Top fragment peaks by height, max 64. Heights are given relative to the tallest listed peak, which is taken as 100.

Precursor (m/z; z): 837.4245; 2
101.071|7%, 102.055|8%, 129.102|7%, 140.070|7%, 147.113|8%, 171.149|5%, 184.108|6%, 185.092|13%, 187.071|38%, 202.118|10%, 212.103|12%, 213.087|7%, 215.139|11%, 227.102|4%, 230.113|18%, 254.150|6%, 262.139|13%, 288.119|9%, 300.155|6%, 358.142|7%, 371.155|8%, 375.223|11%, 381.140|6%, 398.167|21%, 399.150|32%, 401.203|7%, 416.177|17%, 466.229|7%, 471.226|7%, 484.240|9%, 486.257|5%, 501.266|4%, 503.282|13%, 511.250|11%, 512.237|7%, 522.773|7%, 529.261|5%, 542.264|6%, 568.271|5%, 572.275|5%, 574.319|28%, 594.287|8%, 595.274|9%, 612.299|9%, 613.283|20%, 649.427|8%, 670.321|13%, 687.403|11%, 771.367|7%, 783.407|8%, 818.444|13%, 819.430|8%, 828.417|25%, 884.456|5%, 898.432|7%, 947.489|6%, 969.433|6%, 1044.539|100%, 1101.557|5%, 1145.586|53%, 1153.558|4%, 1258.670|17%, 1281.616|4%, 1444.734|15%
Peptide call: QTGEITPEMIAQIDK (prob. 99%)
Modified residues: none; Theoretical neutral mass: 1672.8342 Da; Precursor error: +0.2 ppm; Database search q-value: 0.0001; Protein: CreA protein (VC_A0800, Q9KLE6); Residues: 76-90; Species: Vibrio cholerae
What each peak is:
m/z 147.11: y1
m/z 262.14: y2
m/z 375.22: y3
m/z 503.28: y4
m/z 574.32: y5
m/z 687.40: y6
m/z 818.44: y7
m/z 947.49: y8
m/z 1044.54: y9
m/z 522.77: y9^2
m/z 1145.59: y10
m/z 1258.67: y11
m/z 1444.73: y13
m/z 230.11: b2
m/z 416.18: b4
m/z 529.26: b5
m/z 129.10: y1-18
m/z 486.26: y4-17
m/z 212.10: b2-18
m/z 213.09: b2-17
m/z 398.17: b4-18
m/z 399.15: b4-17
m/z 511.25: b5-18
m/z 512.24: b5-17
m/z 612.30: b6-18
m/z 613.28: b6-17
m/z 969.43: b9-18
m/z 1153.56: b11-18
m/z 1281.62: b12-18
m/z 101.07: a1
m/z 202.12: a2
m/z 501.27: a5
m/z 828.42: parent-18^2
m/z 187.07: int(GE)
m/z 215.14: int(IT)
m/z 227.10: int(PE)
m/z 288.12: int(TGE)
m/z 300.16: int(GEI)
m/z 358.14: int(PEM)
m/z 401.20: int(TGEI)
m/z 471.23: int(PEMI)
m/z 542.26: int(PEMIA)
m/z 670.32: int(PEMIAQ)
m/z 102.06: imm(E)

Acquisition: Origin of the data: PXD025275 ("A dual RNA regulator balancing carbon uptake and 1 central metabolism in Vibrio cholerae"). The sample was taken from Vibrio cholerae O1 biovar El Tor str. N16961. Protein digestion was performed with trypsin. Instrument and fragmentation method: Q Exactive Plus, HCD.